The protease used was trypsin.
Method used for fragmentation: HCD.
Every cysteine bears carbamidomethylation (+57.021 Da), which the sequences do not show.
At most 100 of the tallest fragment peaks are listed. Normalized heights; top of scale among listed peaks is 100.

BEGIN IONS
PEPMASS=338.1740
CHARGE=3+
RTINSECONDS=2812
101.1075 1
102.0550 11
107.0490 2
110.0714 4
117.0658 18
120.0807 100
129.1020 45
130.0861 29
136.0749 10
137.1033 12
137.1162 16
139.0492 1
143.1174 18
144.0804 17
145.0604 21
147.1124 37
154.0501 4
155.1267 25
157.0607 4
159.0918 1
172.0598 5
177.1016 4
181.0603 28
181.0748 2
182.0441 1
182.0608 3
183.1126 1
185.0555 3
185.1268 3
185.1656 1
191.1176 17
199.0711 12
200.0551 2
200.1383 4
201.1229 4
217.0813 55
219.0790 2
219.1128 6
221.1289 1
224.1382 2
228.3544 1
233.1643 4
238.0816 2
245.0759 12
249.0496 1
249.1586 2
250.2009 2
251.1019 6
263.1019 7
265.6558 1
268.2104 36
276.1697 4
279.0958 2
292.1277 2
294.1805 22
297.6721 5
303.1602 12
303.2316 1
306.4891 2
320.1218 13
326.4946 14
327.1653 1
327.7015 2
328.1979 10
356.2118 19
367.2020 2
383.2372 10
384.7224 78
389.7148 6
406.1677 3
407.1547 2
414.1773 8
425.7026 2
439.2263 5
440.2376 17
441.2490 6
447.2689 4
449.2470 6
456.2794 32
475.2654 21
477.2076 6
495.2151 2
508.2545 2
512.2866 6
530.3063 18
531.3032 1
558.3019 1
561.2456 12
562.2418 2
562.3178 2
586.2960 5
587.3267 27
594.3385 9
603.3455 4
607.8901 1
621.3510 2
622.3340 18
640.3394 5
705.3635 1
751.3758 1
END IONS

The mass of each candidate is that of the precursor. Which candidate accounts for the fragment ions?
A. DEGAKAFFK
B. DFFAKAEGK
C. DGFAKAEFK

The peptide is DEGAKAFFK (A). The matched b and y ions number 9 for A, 4 for B and 4 for C.

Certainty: 99%
Fragment matches: immonium K (101.1075); immonium E (102.0550); immonium F (120.0807); y1-H2O (129.1020); y1-NH3 (130.0861); y1 (147.1124); a2 (217.0813); y3(2+) (221.1289); b2 (245.0759); y2-H2O (276.1697); y2 (294.1805); internal-GAKA (328.1979); y6(2+) (356.2118); y7(2+) (384.7224); y8-H2O(2+) (440.2376); y3 (441.2490); y8(2+) (449.2470); y4 (512.2866)